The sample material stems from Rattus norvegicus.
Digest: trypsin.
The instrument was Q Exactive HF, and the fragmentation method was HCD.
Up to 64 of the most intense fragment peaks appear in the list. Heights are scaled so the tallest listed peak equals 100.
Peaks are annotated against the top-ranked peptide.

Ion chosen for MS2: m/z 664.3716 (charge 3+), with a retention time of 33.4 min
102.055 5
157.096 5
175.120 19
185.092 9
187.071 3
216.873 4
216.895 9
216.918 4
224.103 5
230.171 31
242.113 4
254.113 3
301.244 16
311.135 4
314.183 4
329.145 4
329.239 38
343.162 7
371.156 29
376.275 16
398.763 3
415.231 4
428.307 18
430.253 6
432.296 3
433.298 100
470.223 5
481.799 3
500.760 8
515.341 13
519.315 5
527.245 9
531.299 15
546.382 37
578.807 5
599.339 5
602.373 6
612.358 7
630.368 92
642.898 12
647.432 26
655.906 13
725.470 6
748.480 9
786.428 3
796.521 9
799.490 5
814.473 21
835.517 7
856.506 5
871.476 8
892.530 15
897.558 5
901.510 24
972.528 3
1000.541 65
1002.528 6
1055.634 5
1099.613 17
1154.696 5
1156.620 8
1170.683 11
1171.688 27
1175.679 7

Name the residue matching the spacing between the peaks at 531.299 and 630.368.
The separation is 99.069, consistent with valine (V) at residue mass 99.068.

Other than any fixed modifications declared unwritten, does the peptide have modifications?
Yes, this peptide carries a TMT 6/10/11-plex tag on the N-terminus and a TMT 6/10/11-plex tag on K16.

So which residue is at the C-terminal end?
K (lysine).

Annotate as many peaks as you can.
{"376.275": "y1", "433.298": "y2", "546.382": "y3", "647.432": "y4", "748.480": "y5", "835.517": "y6", "892.530": "y7", "430.253": "b2", "531.299": "b3", "630.368": "b4", "871.476": "b7", "1156.620": "b10", "612.358": "b4-H2O", "602.373": "a4", "224.103": "internal-PSG-H2O", "242.113": "internal-PSG", "343.162": "internal-GEVG", "371.156": "internal-PSGE", "470.223": "internal-PSGEV", "527.245": "internal-PSGEVG", "102.055": "immonium E", "230.171": "intact tag"}

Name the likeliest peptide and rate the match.
(tmt)-AETVPSGEVGSTTLGK(tmt) (fairly confident)

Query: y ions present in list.
y1, y2, y3, y4, y5, y6 and y7.